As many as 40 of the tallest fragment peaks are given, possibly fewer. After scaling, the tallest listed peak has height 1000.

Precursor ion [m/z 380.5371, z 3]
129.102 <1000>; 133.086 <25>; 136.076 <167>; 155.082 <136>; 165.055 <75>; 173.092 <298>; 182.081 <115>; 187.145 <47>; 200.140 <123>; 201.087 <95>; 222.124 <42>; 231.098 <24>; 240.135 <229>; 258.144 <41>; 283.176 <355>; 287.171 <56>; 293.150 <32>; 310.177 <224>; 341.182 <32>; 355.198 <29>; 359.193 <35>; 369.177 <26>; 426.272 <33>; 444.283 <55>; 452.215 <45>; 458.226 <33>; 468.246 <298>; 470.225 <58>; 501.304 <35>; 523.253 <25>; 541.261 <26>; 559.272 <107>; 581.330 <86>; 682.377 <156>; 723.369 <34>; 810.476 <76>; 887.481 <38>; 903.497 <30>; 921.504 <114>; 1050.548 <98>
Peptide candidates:
1. AEEKTISAKY (99%)
Modified residues: none
Calculated monoisotopic mass: 1138.5870 Da
Precursor mass error: +2.2 ppm
Bond coverage: 7 of 9
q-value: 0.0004
Protein match: Myosin-9 (MYH9, P35579)
Organism: Homo sapiens
Peak identities: Y immonium 136.08 | a(2) 173.09 | y(1) 182.08 | internal-AK 200.14 | b(2) 201.09 | internal-EK-H2O 240.14 | internal-EK 258.14 | internal-SAK 287.17 | y(2)-NH3 293.15 | y(2) 310.18 | internal-EKT-H2O 341.18 | internal-EKT 359.19 | b(4) 458.23 | y(4) 468.25 | b(5)-H2O 541.26 | b(5) 559.27 | y(5) 581.33 | y(6) 682.38 | y(7) 810.48 | y(8)-H2O 921.50 | y(9)-H2O 1050.55

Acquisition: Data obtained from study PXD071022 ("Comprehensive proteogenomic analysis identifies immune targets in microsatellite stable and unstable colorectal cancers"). The biological material was derived from Homo sapiens. Experimental condition: material: primary tumor tissue (colon); clinical group: colorectal signet ring cell carcinoma; extract: HLA class I peptides (W6/32 immunoprecipitation). There was no protease digestion in this experiment. The experiment used Orbitrap Ascend as its mass spectrometer.